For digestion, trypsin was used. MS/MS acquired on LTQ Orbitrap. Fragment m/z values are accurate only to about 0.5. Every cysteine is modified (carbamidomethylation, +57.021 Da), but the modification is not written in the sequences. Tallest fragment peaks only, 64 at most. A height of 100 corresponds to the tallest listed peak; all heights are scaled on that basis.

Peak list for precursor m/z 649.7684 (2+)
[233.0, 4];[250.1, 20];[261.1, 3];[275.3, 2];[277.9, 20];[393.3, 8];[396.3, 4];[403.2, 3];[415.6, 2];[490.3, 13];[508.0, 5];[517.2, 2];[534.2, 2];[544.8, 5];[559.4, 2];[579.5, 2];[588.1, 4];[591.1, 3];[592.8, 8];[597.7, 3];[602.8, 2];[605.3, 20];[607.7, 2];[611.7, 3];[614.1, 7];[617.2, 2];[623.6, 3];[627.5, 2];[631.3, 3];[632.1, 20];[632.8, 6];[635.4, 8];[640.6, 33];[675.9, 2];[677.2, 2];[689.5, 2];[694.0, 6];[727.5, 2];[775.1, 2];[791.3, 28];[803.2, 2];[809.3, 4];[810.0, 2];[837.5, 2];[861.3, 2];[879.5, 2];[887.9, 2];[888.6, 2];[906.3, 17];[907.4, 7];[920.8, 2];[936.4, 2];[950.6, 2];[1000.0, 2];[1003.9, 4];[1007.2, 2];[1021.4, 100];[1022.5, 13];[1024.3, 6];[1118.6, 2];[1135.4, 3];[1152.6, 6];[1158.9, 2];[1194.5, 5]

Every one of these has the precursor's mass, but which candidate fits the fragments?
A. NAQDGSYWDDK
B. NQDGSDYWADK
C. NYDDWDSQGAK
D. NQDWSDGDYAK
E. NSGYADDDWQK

Selected: C, NYDDWDSQGAK.

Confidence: 99%
Annotation: 275.3 is y3, 403.2 is y4, 490.3 is y5, 605.3 is y6, 791.3 is y7, 396.3 is y7(2+), 906.3 is y8, 1021.4 is y9, 592.8 is y10(2+), 277.9 is b2, 393.3 is b3, 508.0 is b4, 809.3 is b6, 1024.3 is b8, 1152.6 is b10, 261.1 is b2-NH3, 677.2 is b5-NH3, 1007.2 is b8-NH3, 1135.4 is b10-NH3, 250.1 is a2, 640.6 is parent-H2O(2+), 907.4 is y8 M+1, 1022.5 is y9 M+1